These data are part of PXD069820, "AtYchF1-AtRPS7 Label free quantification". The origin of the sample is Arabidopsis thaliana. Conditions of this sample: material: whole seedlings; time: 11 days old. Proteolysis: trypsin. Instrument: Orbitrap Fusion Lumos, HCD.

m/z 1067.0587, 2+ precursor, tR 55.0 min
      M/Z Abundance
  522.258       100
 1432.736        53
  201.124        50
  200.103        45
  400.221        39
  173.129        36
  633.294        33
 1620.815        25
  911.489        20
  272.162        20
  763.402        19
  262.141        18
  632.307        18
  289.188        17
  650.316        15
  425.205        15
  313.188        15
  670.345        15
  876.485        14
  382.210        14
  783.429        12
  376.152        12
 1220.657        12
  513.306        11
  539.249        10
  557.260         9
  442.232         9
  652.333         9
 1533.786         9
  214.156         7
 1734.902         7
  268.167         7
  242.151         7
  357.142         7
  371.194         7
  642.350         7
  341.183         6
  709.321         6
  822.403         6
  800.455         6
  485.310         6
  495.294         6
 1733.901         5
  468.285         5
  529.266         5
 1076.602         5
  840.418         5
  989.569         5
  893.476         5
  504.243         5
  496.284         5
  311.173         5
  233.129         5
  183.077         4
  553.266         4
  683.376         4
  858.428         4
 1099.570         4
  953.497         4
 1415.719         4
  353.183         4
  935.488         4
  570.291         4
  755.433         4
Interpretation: SIAQISTPDGSSLLLQPYDK (prob. 99%)
Modifications: none
Precursor mass error: +1.3 ppm
Share of listed intensity explained: 76%
Backbone bonds with an ion: 15 of 19
Measured neutral mass: 2132.103 Da
Residues the ladder does not order: S1-I2, P8-D9, G10-S11, D19-K20
Matched peaks: 522.26 is y_4, 1432.74 is y_13, 201.12 is b_2, 200.10 is int. AQ, 400.22 is b_4, 173.13 is a_2, 633.29 is y_5-NH3, 1620.82 is y_15, 272.16 is b_3, 763.40 is y_6, 262.14 is y_2, 632.31 is y_5-H2O, 650.32 is y_5, 425.21 is y_3, 313.19 is int. IAQ, 876.49 is y_7, 382.21 is b_4-H2O, 376.15 is int. PYD, 1220.66 is y_11, 513.31 is b_5, 557.26 is int. PDGSSL, 1533.79 is y_14, 214.16 is int. QI-CO, 1734.90 is y_16 iso1, 242.15 is int. QI, 357.14 is int. PDGS, 485.31 is a_5, 495.29 is b_5-H2O, 1733.90 is y_16, 1076.60 is y_9, 989.57 is y_8, 504.24 is y_4-H2O, 496.28 is b_5-NH3, 683.38 is b_7-H2O, 1415.72 is y_13-NH3